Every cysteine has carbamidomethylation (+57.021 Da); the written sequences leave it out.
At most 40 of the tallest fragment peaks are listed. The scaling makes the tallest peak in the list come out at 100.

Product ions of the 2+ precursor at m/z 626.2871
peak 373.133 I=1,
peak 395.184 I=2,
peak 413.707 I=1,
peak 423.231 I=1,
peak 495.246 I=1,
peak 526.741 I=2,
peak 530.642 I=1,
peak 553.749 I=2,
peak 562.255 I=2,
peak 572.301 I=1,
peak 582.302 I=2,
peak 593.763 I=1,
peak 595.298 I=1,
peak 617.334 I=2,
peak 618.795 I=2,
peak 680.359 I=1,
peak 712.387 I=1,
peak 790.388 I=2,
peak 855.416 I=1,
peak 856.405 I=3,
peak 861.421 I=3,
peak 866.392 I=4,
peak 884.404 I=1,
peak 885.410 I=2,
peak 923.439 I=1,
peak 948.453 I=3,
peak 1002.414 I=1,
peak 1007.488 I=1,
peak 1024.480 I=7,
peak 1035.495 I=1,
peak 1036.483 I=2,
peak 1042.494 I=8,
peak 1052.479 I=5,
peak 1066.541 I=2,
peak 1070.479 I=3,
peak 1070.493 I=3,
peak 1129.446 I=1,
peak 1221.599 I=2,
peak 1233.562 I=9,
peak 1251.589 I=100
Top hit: ESSSAAHK[hydroxyisobutyryl]WY
Reliability: 40%
Peak identities:
* 373.133 = b4-H2O
* 526.741 = b9-H2O++
* 582.302 = y3
* 790.388 = y5
* 861.421 = y6
* 866.392 = b8-H2O
* 884.404 = b8
* 948.453 = y7
* 1035.495 = y8
* 1042.494 = a9
* 1052.479 = b9-H2O
* 1070.493 = b9

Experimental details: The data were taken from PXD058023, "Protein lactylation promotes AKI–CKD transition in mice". The biological source of the sample is Mus musculus. The enzyme used for digestion was trypsin. What were the spectra measured on? timsTOF Pro. Processing: isotope clusters collapsed and converted to charge 1; other peaks left as measured.